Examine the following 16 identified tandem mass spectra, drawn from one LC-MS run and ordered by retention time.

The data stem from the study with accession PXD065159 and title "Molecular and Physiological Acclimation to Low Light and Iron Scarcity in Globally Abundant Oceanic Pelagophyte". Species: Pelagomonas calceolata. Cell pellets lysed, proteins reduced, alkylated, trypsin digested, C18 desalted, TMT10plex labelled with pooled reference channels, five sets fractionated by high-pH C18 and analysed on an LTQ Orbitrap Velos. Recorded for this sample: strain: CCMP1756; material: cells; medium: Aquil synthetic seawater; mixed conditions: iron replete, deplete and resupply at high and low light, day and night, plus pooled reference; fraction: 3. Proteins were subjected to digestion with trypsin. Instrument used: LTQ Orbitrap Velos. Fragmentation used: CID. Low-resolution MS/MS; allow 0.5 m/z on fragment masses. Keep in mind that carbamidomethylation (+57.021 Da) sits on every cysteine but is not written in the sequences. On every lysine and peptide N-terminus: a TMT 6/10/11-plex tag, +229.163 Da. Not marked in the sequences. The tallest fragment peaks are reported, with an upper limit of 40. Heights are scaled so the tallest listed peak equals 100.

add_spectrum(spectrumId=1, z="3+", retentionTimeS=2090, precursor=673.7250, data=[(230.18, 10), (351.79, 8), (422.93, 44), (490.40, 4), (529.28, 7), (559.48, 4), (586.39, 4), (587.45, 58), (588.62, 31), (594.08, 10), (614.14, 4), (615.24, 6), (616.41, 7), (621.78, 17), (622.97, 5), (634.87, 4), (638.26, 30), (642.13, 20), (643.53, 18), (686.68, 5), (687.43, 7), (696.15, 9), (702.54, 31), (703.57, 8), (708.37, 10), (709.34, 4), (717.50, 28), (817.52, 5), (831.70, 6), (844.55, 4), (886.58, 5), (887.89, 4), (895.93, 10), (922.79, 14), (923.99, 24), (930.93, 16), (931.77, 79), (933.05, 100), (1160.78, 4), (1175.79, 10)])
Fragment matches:
y3 +GGK 490.40
y6 +TRP 844.55
y6++ 422.93
b2 +KD 702.54
b2++ 351.79
b4 +LA 886.58
b6 +CE 1175.79
y9-H2O++ 594.08
a1 559.48
y4 or b1 587.45
b2 isotope 703.57
ID: KDLACETRPGGK [90%]
Modifications: only the fixed ones
Calculated monoisotopic mass: 2018.1551 Da
Share of listed intensity explained: 28%

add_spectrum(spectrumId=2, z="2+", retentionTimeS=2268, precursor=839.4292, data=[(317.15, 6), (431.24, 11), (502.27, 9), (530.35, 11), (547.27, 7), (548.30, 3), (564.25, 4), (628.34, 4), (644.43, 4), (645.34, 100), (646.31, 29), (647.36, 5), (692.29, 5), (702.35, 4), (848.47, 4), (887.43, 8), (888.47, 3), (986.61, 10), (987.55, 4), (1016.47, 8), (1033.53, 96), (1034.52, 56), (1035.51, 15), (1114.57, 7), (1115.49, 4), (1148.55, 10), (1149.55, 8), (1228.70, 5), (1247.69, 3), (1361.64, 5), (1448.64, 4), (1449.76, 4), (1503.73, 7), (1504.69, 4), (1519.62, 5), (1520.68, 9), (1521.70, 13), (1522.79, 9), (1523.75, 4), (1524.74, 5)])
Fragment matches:
y4 564.25
y5 +Q 692.29
y7 +GV 848.47
y9 +GQ 1033.53
y10 +D 1148.55
y11 +V 1247.69
y12 +N 1361.64
b1 +S 317.15
b2 +N 431.24
b3 +V 530.35
b4 +D 645.34
b5 +G 702.35
b7 +QG 887.43
b8 +V 986.61
b9 +Q 1114.57
b10 +N 1228.70
b12 +FQ 1503.73
y4-NH3 547.27
y9-NH3 1016.47
b4-NH3 628.34
a3 502.27
b4 isotope 646.31
b7 isotope 888.47
b8 isotope 987.55
y9 isotope 1034.52
b9 isotope 1115.49
y10 isotope 1149.55
b12 isotope 1504.69
ID: SNVDGQGVQNFQR [99%]
Modifications: only the fixed ones
Calculated monoisotopic mass: 1676.8433 Da
Share of listed intensity explained: 84%

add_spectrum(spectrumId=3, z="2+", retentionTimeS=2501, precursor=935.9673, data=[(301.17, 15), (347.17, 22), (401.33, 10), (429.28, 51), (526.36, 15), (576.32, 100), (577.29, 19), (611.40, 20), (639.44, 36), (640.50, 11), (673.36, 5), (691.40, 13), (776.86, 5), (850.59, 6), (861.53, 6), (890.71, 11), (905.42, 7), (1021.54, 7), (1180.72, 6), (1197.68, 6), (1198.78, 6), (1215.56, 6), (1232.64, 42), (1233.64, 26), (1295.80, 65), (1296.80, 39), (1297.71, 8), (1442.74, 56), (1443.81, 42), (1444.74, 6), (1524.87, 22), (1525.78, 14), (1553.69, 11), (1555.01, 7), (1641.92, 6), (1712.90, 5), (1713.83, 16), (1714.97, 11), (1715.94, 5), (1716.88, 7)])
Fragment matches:
y3 +ATR 347.17
y6 +GGD 576.32
y7 +D 691.40
y9 +GI 861.53
y10 +C 1021.54
y12 +PN 1232.64
y14 +PL 1442.74
b1 +A 301.17
b2 +Q 429.28
b3 +P 526.36
b4 +L 639.44
b6 +PN 850.59
b9 +CGI 1180.72
b10 +D 1295.80
b13 +GGD 1524.87
y12-NH3 1215.56
y15-NH3 1553.69
y15-H2O++ 776.86
a2 401.33
a4 611.40
y6 isotope 577.29
b4 isotope 640.50
y12 isotope 1233.64
b10 isotope 1296.80
y14 isotope 1443.81
b13 isotope 1525.78
ID: AQPLPNCGIDGGDATR [99%]
Modifications: only the fixed ones
Calculated monoisotopic mass: 1869.9206 Da
Share of listed intensity explained: 86%

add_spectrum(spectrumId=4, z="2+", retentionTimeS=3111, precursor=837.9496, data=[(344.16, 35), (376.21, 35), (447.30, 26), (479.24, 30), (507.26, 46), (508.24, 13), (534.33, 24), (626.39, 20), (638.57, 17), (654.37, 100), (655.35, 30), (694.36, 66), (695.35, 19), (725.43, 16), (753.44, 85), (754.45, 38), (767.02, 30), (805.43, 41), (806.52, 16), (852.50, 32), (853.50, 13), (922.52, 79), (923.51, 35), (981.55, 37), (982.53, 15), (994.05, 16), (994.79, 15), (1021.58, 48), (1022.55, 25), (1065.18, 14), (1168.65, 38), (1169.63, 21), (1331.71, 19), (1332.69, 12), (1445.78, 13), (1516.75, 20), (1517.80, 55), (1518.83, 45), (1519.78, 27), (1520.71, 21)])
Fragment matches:
y1 +K 376.21
y2 +A 447.30
y3 +S 534.33
y4 +C 694.36
y6 +VE 922.52
y7 +V 1021.58
y8 +F 1168.65
y9 +Y 1331.71
b1 +N 344.16
b2 +Y 507.26
b3 +F 654.37
b4 +V 753.44
b5 +V 852.50
b6 +E 981.55
a2 479.24
a3 626.39
a4 725.43
b2 isotope 508.24
b3 isotope 655.35
y4 isotope 695.35
b4 isotope 754.45
b5 isotope 853.50
y6 isotope 923.51
b6 isotope 982.53
y7 isotope 1022.55
y8 isotope 1169.63
y9 isotope 1332.69
ID: NYFVVECSAK [99%]
Modifications: only the fixed ones
Calculated monoisotopic mass: 1673.8853 Da
Share of listed intensity explained: 74%

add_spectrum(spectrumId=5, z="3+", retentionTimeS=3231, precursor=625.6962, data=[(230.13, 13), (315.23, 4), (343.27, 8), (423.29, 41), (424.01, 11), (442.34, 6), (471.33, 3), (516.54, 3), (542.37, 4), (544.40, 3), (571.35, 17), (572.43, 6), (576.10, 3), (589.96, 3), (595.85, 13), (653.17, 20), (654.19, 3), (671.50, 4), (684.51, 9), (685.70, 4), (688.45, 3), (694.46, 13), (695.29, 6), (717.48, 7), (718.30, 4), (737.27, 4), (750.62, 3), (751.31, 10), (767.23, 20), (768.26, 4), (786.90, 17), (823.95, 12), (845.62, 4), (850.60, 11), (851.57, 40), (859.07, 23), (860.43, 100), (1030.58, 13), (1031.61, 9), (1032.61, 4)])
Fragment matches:
y5 845.62
y5++ 423.29
y7++ +AD 516.54
y9++ +LC 653.17
y10++ +E 717.48
y11++ +V 767.23
b1 +L 343.27
b2 +V 442.34
b3 +E 571.35
b4 +L 684.51
b7 +CAD 1030.58
b8++ +K 694.46
b9++ +L 751.31
b10++ +A 786.90
y4-NH3 471.33
a1 315.23
b3 isotope 572.43
b4 isotope 685.70
ID: LVELCADKLAER [99%]
Modifications: only the fixed ones
Calculated monoisotopic mass: 1874.0701 Da
Share of listed intensity explained: 42%

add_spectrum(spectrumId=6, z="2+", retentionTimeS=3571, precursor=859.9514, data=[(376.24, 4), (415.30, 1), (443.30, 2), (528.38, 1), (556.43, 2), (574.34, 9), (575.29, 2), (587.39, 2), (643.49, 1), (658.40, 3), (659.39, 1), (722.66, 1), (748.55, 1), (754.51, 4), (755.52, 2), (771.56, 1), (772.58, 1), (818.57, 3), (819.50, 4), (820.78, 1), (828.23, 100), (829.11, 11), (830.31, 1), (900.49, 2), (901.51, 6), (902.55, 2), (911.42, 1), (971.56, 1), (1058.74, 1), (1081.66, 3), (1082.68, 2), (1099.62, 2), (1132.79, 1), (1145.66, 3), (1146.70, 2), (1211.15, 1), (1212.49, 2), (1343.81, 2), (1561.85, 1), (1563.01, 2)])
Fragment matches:
y5 574.34
y8 +VID 901.51
b3 +GGV 443.30
b4 +I 556.43
b6 +M(+15.99)D 818.57
b9 +VID 1145.66
b7-NH3 900.49
a3 415.30
y5 isotope 575.29
y8 isotope 902.55
b9 isotope 1146.70
ID: GGVIM(+15.99)DVIDAEQAR [90%]
Modifications: oxidation on M5
Calculated monoisotopic mass: 1717.8872 Da
Share of listed intensity explained: 18%

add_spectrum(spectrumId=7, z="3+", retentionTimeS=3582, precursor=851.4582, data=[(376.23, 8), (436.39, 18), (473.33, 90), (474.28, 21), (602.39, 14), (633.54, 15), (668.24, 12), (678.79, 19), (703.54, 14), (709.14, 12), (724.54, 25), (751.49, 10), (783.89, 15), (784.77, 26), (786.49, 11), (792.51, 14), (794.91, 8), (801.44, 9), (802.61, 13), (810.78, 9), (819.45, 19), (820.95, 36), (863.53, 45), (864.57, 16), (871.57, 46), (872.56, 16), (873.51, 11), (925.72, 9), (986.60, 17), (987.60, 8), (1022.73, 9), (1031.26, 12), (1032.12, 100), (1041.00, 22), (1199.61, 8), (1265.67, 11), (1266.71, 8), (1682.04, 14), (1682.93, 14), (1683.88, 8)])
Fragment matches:
y1 +K 376.23
y2 +P 473.33
y3 +E 602.39
y4 +T 703.54
y6 +PA 871.57
y6++ 436.39
y7 +D 986.60
b6 792.51
b7 +A 863.53
b11 1265.67
b11++ 633.54
b14++ +SLT 783.89
b15 +D 1682.04
b17++ +PA 925.72
b19++ +TE 1041.00
y11-H2O++ 709.14
b13-H2O++ 724.54
y2 isotope 474.28
b7 isotope 864.57
y6 isotope 872.56
y7 isotope 987.60
b11 isotope 1266.71
b15 isotope 1682.93
ID: IYAGGTAPTGFSLTDPATEPK [90%]
Modifications: only the fixed ones
Calculated monoisotopic mass: 2551.3576 Da
Share of listed intensity explained: 60%

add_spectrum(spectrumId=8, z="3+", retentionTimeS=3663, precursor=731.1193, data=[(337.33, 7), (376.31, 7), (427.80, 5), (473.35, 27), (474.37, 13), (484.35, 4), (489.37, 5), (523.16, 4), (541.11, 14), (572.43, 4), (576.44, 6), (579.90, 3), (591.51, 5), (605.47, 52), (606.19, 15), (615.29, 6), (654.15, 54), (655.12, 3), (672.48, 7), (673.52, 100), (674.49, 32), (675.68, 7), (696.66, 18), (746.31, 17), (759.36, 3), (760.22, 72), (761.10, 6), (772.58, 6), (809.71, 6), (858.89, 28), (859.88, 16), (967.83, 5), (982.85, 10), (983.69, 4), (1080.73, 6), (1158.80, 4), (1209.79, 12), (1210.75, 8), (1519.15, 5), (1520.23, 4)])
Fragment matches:
y1 +K 376.31
y2 +I 489.37
y3 +S 576.44
y4 +P 673.52
y4++ 337.33
y5 +V 772.58
y7 +PL 982.85
b5++ 427.80
b6 +I 967.83
b6++ 484.35
b7 +I 1080.73
b7++ 541.11
b8 +E 1209.79
b8++ 605.47
b9++ +P 654.15
b11 +LV 1519.15
b11++ 760.22
y4 isotope 674.49
y7 isotope 983.69
b8 isotope 1210.75
b11 isotope 1520.23
ID: LREPEIIEPLVPSIK [99%]
Modifications: only the fixed ones
Calculated monoisotopic mass: 2190.3393 Da
Share of listed intensity explained: 69%

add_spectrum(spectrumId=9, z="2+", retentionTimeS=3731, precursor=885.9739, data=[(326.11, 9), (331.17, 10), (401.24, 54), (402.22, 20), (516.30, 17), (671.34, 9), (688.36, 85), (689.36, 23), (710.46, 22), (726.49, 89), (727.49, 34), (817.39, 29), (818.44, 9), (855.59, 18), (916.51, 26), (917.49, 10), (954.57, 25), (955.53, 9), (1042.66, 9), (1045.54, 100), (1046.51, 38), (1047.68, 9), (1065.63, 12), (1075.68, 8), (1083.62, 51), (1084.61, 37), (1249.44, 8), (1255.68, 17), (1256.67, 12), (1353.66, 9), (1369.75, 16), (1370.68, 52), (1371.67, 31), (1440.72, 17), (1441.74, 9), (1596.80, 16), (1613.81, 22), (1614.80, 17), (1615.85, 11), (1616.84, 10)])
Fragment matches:
y3 +LLR 401.24
y6 +PLD 726.49
y7 +E 855.59
y8 +V 954.57
y9 +E 1083.62
y12 +NGD 1369.75
y13 +A 1440.72
b1 +T 331.17
b2 +A 402.22
b5 +NGD 688.36
b6 +E 817.39
b7 +V 916.51
b8 +E 1045.54
b11 +PLD 1370.68
b13 +LL 1596.80
y9-H2O 1065.63
b5-NH3 671.34
b11-NH3 1353.66
y4 or b3 516.30
y11 or b10 1255.68
b5 isotope 689.36
y6 isotope 727.49
b6 isotope 818.44
b7 isotope 917.49
y8 isotope 955.53
b8 isotope 1046.51
y9 isotope 1084.61
b11 isotope 1371.67
y13 isotope 1441.74
ID: TANGDEVEPLDLLR [99%]
Modifications: only the fixed ones
Calculated monoisotopic mass: 1769.9362 Da
Share of listed intensity explained: 87%

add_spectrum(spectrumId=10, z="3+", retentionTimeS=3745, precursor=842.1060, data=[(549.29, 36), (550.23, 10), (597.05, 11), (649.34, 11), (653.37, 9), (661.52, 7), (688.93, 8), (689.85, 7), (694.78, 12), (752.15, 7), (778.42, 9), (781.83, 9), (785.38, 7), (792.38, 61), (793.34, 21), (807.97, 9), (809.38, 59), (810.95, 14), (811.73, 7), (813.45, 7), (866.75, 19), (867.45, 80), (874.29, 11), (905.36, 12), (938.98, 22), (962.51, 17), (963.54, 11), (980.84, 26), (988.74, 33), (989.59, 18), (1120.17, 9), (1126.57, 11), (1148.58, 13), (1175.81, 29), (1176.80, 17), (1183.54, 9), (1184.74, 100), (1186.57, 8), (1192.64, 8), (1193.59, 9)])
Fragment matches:
y6 649.34
y7 +E 778.42
y9 +GK 1192.64
y9++ 597.05
y10++ +L 653.37
y11++ +A 688.93
y12++ +W 781.83
y14++ +LG 867.45
y16++ +QD 988.74
b3 +GFD 549.29
b5 +QD 792.38
b6 +L 905.36
b7 +G 962.51
b8 +W 1148.58
b12++ 874.29
b13++ +E 938.98
b18++ 1175.81
b3 isotope 550.23
b5 isotope 793.34
b7 isotope 963.54
ID: GFDQDLGWALGKECSGAVR [99%]
Modifications: only the fixed ones
Calculated monoisotopic mass: 2523.2946 Da
Share of listed intensity explained: 54%

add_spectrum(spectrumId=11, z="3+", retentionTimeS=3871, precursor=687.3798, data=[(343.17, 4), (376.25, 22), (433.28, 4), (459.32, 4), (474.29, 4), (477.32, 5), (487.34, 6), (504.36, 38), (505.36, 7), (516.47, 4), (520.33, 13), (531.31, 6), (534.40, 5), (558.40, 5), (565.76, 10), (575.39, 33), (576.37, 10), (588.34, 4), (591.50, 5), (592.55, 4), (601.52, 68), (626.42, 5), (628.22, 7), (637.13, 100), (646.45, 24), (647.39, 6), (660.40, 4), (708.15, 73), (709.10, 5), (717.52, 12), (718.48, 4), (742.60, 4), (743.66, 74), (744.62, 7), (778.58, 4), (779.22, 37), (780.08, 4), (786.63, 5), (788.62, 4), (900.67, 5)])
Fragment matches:
y1 +K 376.25
y2 +Q 504.36
y3 +A 575.39
y4 +A 646.45
y5 +A 717.52
b9++ 565.76
b10++ +A 601.52
b11++ +A 637.13
b13++ +AA 708.15
b14++ +A 743.66
b15++ +A 779.22
y2-NH3 487.34
y3-NH3 558.40
y2 isotope 505.36
y3 isotope 576.37
y4 isotope 647.39
y5 isotope 718.48
ID: AALDAADCIAAAAAAQK [90%]
Modifications: only the fixed ones
Calculated monoisotopic mass: 2059.1138 Da
Share of listed intensity explained: 82%

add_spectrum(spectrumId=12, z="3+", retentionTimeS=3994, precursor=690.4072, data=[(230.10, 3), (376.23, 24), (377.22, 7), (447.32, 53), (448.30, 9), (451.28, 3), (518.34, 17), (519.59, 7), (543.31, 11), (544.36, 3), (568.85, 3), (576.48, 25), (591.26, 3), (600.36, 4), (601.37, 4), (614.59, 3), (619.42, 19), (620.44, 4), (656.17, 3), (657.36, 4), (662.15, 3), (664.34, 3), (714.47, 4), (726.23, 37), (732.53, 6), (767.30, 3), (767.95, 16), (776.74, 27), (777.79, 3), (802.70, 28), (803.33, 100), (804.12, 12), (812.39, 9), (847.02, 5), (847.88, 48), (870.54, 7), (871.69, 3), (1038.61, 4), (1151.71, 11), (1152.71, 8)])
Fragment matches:
y1 +K 376.23
y2 +A 447.32
y3 +A 518.34
y4 +T 619.42
y5 +L 732.53
y9++ 600.36
b3 +EAI 543.31
b6 +PTE 870.54
b8 +PA 1038.61
b9 +I 1151.71
b9++ 576.48
b11++ +WL 726.23
b12++ +T 776.74
b13++ +A 812.39
b14++ +A 847.88
y5-H2O 714.47
y14-H2O++ 847.02
b13-H2O++ 803.33
y1 isotope 377.22
y2 isotope 448.30
b3 isotope 544.36
y4 isotope 620.44
b6 isotope 871.69
b9 isotope 1152.71
ID: EAIPTEPAIWLTAAK [99%]
Modifications: only the fixed ones
Calculated monoisotopic mass: 2068.1974 Da
Share of listed intensity explained: 82%

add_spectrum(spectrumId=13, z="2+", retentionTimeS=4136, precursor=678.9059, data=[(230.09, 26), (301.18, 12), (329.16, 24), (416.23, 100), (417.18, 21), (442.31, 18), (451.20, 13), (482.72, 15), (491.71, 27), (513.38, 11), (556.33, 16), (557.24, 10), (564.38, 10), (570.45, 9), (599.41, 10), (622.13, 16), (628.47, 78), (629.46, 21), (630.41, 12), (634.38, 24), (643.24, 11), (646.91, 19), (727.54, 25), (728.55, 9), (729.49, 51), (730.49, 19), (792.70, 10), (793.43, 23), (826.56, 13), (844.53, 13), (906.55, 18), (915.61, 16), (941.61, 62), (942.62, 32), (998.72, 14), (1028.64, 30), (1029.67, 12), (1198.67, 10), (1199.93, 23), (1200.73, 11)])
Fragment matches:
y4 416.23
y6 +VD 630.41
y7 +V 729.49
y8 +D 844.53
y9 +A 915.61
y10 +L 1028.64
b1 +V 329.16
b2 +L 442.31
b3 +A 513.38
b4 +D 628.47
b5 +V 727.54
b6 +V 826.56
b7 +D 941.61
b8 +G 998.72
a1 301.18
y4 isotope 417.18
b4 isotope 629.46
b5 isotope 728.55
y7 isotope 730.49
b7 isotope 942.62
y10 isotope 1029.67
ID: VLADVVDGLAR [99%]
Modifications: only the fixed ones
Calculated monoisotopic mass: 1355.7976 Da
Share of listed intensity explained: 66%

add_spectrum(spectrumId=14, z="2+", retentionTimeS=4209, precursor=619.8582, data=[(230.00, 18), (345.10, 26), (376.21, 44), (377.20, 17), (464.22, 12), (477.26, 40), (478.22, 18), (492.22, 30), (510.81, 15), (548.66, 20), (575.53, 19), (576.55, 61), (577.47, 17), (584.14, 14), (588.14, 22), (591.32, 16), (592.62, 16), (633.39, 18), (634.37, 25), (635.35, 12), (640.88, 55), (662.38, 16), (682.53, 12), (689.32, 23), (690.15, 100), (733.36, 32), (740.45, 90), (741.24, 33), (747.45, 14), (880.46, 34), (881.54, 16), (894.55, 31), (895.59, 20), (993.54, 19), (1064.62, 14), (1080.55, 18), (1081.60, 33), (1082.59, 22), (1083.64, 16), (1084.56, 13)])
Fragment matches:
y6 634.37
y7 +L 747.45
y8 +F 894.55
b1 +D 345.10
b2 +F 492.22
b4 +LG 662.38
b5 +A 733.36
b6 +F 880.46
b7 +L 993.54
b8 +A 1064.62
a2 464.22
y6 isotope 635.35
b6 isotope 881.54
y8 isotope 895.59
ID: DFLGAFLAR [99%]
Modifications: only the fixed ones
Calculated monoisotopic mass: 1237.7022 Da
Share of listed intensity explained: 28%

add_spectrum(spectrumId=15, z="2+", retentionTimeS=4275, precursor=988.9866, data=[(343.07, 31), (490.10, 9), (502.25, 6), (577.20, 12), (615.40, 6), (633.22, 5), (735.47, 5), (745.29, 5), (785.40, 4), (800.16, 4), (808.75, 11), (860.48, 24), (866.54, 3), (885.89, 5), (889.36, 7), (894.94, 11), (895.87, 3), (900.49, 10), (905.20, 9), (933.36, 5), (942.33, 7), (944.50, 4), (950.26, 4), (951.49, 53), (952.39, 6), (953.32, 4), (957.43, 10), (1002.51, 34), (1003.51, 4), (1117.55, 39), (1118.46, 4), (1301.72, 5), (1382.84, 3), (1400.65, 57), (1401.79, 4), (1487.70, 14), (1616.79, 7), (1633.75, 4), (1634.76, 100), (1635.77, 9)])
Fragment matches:
y4 343.07
y5 +F 490.10
y6 +S 577.20
y9 +PSV 860.48
b5 745.29
b7 +SG 889.36
b8 +I 1002.51
b9 +D 1117.55
b11 +PS 1301.72
b12 +V 1400.65
b13 +S 1487.70
b14 +F 1634.76
y10-H2O 957.43
b14-H2O 1616.79
b8 isotope 1003.51
b9 isotope 1118.46
b12 isotope 1401.79
b14 isotope 1635.77
ID: DLDGDSGIDPSVSFPGLG [90%]
Modifications: only the fixed ones
Calculated monoisotopic mass: 1975.9578 Da
Share of listed intensity explained: 69%

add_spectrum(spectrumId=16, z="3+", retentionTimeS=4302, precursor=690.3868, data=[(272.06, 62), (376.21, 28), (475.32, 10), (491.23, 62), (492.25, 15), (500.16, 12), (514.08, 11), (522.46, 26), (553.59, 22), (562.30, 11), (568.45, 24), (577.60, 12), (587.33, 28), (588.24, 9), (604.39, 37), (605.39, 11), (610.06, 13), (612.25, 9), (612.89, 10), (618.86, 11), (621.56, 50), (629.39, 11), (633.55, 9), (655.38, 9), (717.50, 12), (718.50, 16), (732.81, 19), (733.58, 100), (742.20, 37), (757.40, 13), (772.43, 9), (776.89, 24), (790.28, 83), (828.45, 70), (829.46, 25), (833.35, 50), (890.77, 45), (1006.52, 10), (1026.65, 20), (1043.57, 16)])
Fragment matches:
y2 +PR 272.06
y4 +LD 500.16
y5 +S 587.33
y7 +FV 833.35
y9 +PL 1043.57
y9++ 522.46
y11++ +PT 621.56
b5 757.40
b6 +A 828.45
b8 +PT 1026.65
b9++ +P 562.30
b10++ +L 618.86
b12++ +FV 742.20
b10-H2O++ 610.06
b15-H2O++ 890.77
y5 isotope 588.24
b6 isotope 829.46
ID: LLGDEAPTPLFVSLDPR [90%]
Modifications: only the fixed ones
Calculated monoisotopic mass: 2068.1407 Da
Share of listed intensity explained: 47%